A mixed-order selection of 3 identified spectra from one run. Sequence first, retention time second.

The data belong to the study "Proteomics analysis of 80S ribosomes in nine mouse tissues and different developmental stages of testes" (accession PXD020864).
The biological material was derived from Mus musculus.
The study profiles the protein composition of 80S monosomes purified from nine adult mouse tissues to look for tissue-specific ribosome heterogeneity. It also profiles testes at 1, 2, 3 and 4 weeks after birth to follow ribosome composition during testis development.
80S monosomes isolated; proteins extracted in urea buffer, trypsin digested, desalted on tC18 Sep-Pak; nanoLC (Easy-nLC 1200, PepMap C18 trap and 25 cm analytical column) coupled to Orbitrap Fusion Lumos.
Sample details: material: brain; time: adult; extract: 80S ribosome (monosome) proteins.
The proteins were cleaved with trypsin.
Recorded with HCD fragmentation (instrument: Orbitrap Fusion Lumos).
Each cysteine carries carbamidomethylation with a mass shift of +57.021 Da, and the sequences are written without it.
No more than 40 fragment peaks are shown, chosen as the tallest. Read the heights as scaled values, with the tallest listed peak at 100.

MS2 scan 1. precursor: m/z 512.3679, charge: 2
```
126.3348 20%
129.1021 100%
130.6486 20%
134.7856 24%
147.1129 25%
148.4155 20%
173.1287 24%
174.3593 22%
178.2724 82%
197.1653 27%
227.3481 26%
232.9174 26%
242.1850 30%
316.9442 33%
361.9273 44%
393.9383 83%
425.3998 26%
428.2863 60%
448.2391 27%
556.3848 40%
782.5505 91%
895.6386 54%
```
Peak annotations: 147.1129 [y1 +K], 428.2863 [y4 +PAI], 556.3848 [y5 +K], 782.5505 [y7 +IL], 895.6386 [y8 +L], 242.1850 [b2 +KL], 129.1021 [y1-18]
Possible peptides:
  KLILKPAIK	confident
Eluted at 15.3 min

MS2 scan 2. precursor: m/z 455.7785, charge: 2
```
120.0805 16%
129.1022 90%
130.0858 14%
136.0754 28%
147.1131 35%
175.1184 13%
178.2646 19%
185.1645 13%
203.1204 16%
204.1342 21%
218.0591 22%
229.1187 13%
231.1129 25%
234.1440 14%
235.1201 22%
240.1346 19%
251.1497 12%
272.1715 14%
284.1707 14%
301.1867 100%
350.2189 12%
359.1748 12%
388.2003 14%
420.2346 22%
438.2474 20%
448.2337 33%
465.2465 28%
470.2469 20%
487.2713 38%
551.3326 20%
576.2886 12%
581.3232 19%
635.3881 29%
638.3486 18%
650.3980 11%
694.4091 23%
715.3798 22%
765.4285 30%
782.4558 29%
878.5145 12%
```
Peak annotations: 175.1184 [y1 +R], 635.3881 [y5], 782.4558 [y6 +F], 765.4285 [y6-17], 120.0805 [immonium F], 136.0754 [immonium Y]
Possible peptides:
  KFLLYAR	fairly confident
Looks chimeric with: KQMVIDVLHPGK [z=3] - 147.1131 [y1], 204.1342 [y2], 301.1867 [y3], 388.2003 [b3], 438.2474 [y4], 487.2713 [b4], 551.3326 [y5], 650.3980 [y6], 715.3798 [b6], 878.5145 [y8]
Eluted at 33.5 min

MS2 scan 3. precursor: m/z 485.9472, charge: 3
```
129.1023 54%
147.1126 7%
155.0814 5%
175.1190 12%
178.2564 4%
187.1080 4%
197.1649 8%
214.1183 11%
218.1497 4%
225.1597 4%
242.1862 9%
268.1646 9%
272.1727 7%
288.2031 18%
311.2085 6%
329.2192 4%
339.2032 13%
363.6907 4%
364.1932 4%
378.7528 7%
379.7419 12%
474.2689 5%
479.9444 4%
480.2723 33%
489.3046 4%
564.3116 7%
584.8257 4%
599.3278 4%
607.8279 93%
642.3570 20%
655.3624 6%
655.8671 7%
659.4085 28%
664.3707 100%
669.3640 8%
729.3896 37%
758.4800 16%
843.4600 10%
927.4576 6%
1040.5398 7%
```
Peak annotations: 175.1190 [y1 +R], 288.2031 [y2 +L], 843.4600 [y7], 564.3116 [y9^2 +QR], 607.8279 [y10^2 +S], 664.3707 [y11^2 +L], 242.1862 [b2 +KL], 329.2192 [b3 +S], 584.8257 [b10^2], 655.3624 [y11-18^2], 225.1597 [b2-17], 311.2085 [b3-18], 479.9444 [prec-18^3], 480.2723 [prec-17^3], 655.8671 [y11-18^2 M+1]
Possible peptides:
  KLSQRPTVEELR	confident
Looks chimeric with: GGVVGIKVDK [z=2] - 147.1126 [y1], 214.1183 [b3], 489.3046 [y4], 659.4085 [y6], 758.4800 [y7]
Eluted at 18.4 min